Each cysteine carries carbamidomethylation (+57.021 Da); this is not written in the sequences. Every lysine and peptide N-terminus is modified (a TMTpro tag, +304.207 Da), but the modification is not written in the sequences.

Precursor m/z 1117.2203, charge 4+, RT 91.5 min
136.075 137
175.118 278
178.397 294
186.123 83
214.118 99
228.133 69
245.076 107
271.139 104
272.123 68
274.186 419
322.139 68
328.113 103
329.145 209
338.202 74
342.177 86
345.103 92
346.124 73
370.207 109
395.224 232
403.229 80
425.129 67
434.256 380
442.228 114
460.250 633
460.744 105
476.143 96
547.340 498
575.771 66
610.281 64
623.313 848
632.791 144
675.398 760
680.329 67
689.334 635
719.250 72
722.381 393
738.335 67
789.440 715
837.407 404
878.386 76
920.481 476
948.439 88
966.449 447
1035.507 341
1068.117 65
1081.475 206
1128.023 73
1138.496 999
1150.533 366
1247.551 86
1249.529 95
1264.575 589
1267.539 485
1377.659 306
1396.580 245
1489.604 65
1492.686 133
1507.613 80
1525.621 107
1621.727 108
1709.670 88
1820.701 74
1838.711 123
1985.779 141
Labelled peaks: 136.075 is Y immonium, 175.118 is y1, 186.123 is internal VN-CO, 214.118 is internal VN, 228.133 is internal NI, 245.076 is internal DE, 271.139 is internal GVN, 274.186 is y2, 322.139 is internal TYG, 328.113 is internal DET-H2O, 342.177 is internal NVQ, 345.103 is internal DDN, 346.124 is internal DET, 370.207 is internal GVNV, 403.229 is y3, 434.256 is b1, 460.250 is y4, 476.143 is internal NMDD, 547.340 is b2, 623.313 is y5, 675.398 is b3, 722.381 is y6, 789.440 is b4, 837.407 is y7, 920.481 is b5, 948.439 is y8-H2O, 966.449 is y8, 1035.507 is b6, 1081.475 is y9, 1138.496 is y10, 1150.533 is b7, 1247.551 is b8-NH3, 1249.529 is y11-H2O, 1264.575 is b8, 1267.539 is y11, 1377.659 is b9, 1396.580 is y12, 1492.686 is b10, 1507.613 is y13-H2O, 1525.621 is y13, 1621.727 is b11, 1709.670 is y15-H3PO4, 1838.711 is y16-H3PO4, 1985.779 is y17-H3PO4
Top candidate: EIQNMDDNIDETYGVNVQFES[+79.9663]DEEEGDEDVYGEVR (prob. 95%)
Modifications: phosphorylation on S21
Elemental formula: C177[13C]7H275N44[15N]2O79PS
Theoretical neutral mass: 4464.8549 Da
Backbone bonds with an ion: 24 of 34
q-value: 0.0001
Protein: U5 small nuclear ribonucleoprotein 200 kDa helicase (SNRNP200, O75643)
Residues: 187-221
Measured neutral mass: 4464.852 Da
Stretches of unproven order: T12-D22

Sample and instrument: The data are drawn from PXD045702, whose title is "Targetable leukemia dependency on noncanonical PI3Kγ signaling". The sample was taken from Homo sapiens. Experimental condition: extract: phosphopeptide enrichment (Fe-NTA). The digest was prepared with trypsin. Mass spectrometer: Orbitrap Fusion Lumos. Fragmentation method: HCD.